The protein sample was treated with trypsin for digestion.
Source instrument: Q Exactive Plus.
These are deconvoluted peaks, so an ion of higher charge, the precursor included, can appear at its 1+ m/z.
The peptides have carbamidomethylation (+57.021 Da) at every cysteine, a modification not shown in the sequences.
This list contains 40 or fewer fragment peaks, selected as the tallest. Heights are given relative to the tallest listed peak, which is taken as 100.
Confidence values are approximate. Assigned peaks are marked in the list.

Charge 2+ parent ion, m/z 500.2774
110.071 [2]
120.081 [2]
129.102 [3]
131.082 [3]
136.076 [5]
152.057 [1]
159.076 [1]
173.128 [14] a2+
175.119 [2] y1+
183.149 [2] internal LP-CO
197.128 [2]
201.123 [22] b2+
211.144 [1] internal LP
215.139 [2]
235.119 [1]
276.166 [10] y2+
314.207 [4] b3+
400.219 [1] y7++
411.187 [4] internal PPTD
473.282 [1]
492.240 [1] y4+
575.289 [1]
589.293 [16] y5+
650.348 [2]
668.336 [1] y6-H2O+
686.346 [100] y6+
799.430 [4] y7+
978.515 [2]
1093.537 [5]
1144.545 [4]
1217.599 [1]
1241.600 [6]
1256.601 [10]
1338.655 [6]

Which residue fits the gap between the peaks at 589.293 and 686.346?
Measured gap 97.053 versus residue mass 97.053: a match to proline (P).

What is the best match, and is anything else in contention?
SLLPPTDTR [99%]

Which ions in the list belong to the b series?
b2 and b3.

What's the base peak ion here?
m/z 686.346, ion y6+, the last 6 residues (PPTDTR), charge 1+.

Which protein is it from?
Oxysterol-binding protein-related protein 3 (OSBPL3, Q9H4L5), residues 801 to 809.

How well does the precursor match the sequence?
Taking 500.2771 as the calculated m/z, the error equals +0.6 ppm.